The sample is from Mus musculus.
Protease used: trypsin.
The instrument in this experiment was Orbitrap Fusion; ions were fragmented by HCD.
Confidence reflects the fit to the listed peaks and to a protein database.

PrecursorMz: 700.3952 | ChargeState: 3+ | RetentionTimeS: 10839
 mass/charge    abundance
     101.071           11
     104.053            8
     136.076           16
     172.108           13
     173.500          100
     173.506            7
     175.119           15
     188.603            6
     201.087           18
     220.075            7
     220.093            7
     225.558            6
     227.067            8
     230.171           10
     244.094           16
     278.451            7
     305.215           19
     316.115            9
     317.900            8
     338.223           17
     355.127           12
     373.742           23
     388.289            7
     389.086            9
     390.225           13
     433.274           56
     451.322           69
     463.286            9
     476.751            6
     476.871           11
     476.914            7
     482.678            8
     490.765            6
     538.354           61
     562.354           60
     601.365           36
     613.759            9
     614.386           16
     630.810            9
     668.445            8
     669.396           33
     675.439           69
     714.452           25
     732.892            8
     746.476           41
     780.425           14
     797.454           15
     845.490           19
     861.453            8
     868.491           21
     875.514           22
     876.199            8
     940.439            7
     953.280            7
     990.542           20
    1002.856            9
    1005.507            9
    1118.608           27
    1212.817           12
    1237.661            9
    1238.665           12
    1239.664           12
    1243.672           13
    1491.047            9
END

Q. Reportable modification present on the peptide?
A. Yes. On the peptide: a TMTpro tag on the N-terminus and a TMTpro tag on K14.

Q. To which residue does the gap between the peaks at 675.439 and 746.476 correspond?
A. The spacing comes out at 71.037. That corresponds to alanine (A), residue mass 71.037.

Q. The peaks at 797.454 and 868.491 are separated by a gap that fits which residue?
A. That is a gap of 71.037, so it matches alanine (A) (residue mass 71.037).

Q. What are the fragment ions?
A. Imm-Q at 101.071 | Imm-M at 104.053 | int AE at 201.087 | int DQ at 244.094 | whole tag at 305.215 | int AED at 316.115 | y4-H2O²⁺ at 390.225 | y1 at 451.322 | b2 at 463.286 | y2 at 538.354 | b3 at 562.354 | y3 at 669.396 | b4 at 675.439 | b5 at 746.476 | y4-NH3 at 780.425 | y4 at 797.454 | y5 at 868.491 | b6 at 875.514 | b7 at 990.542 | b8 at 1118.608

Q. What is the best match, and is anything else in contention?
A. (+304.21)-GTVLAEDQLAQMSK(+304.21) 0.99
Probable second peptide in the scan: (+304.21)-QPAIMPGQSYGLEDGSC(+57.02)SYK(+304.21), 4+, precursor 699.85. Ions: b3 at 601.365 | y2 at 614.386 | b4 at 714.452 | b5 at 845.490 | y4 at 861.453 | y6 at 1005.507